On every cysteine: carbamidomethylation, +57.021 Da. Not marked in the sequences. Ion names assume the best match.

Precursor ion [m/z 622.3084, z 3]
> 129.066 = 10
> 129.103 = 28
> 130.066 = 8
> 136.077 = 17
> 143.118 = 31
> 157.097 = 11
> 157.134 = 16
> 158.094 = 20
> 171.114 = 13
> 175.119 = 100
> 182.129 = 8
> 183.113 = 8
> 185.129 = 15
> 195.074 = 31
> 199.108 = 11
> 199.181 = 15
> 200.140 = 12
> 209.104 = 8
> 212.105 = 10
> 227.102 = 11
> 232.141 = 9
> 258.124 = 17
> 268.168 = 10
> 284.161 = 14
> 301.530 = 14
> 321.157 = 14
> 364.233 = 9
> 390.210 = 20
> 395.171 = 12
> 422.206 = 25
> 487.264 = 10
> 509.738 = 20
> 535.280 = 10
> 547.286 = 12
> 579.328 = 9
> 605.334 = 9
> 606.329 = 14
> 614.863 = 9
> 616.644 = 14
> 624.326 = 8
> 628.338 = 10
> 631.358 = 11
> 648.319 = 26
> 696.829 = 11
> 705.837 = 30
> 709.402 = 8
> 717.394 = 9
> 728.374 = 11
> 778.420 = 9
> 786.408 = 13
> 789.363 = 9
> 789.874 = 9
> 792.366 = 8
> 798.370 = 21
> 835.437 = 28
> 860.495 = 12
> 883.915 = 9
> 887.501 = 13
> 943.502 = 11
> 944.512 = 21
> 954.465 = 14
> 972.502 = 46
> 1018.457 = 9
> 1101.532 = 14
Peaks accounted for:
175.119 → y1 +R
390.210 → y3 +SQ
631.358 → y5 +QL
778.420 → y6 +F
835.437 → y7 +G
972.502 → y8 +H
1101.532 → y9 +E
648.319 → y11²⁺ +GH
705.837 → y12²⁺ +D
798.370 → y14²⁺ +GQ
157.097 → b2 +VG
158.094 → y1-NH3
696.829 → y12-H2O²⁺
789.363 → y14-H2O²⁺
129.103 → a2
Best candidate: VGIGQDGHEHGFQLSQR, 50% / VGIGQDGHEHGFQISQR, 50%
Leucine and isoleucine cannot be told apart here.

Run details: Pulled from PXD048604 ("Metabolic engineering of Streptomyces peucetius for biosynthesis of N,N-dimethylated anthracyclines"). Taxonomy: Streptomyces peucetius subsp. caesius. The protease used was trypsin. Instrument: Q Exactive HF, HCD.